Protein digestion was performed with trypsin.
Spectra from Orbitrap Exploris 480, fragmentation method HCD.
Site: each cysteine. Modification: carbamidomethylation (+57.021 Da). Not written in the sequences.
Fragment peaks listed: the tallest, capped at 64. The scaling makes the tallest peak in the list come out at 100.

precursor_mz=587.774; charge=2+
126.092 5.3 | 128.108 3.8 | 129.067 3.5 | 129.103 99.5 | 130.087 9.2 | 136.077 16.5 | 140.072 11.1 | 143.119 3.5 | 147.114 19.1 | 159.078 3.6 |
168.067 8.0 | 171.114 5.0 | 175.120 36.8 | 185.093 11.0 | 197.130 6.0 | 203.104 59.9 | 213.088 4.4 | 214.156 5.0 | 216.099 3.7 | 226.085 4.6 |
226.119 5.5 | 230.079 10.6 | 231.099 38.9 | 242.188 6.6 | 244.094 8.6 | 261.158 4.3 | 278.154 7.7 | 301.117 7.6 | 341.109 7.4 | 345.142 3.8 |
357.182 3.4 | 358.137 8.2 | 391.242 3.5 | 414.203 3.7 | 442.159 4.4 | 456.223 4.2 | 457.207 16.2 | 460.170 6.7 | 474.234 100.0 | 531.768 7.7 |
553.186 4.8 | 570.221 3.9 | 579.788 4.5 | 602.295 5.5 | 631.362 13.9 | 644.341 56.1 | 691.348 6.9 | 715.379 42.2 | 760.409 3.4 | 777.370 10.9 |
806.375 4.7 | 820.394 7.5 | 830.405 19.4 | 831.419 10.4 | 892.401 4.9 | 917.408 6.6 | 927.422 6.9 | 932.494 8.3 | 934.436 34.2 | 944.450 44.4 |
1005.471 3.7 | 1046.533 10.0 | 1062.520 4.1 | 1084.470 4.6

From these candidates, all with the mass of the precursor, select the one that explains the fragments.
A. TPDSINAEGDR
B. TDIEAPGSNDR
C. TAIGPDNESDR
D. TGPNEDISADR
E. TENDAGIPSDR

Choose E, TENDAGIPSDR. Match counts for b and y ions: 1 for A, 1 for B, 1 for C, 2 for D and 9 for E.

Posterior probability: 99%
Peak labels:
- int(AG), 129.067
- int(GI-CO), 143.119
- int(GI), 171.114
- y1, 175.120
- int(PS), 185.093
- a2, 203.104
- b2-H2O, 213.088
- int(EN-CO), 216.099
- int(EN-H2O), 226.085
- int(ND), 230.079
- b2, 231.099
- int(EN), 244.094
- int(NDA), 301.117
- b3, 345.142
- int(DAGI), 357.182
- int(NDAG), 358.137
- b4-H2O, 442.159
- y4-H2O, 456.223
- y4-NH3, 457.207
- b4, 460.170
- y4, 474.234
- b6-H2O, 570.221
- y6, 644.341
- y7, 715.379
- y8, 830.405
- y9-NH3, 927.422
- y9, 944.450
Likely interfering peptide: LKNEGNELMK (2+), giving y1 147.114, b2 242.188, y2 278.154, y3 391.242, y6 691.348, y7 820.394, y8 934.436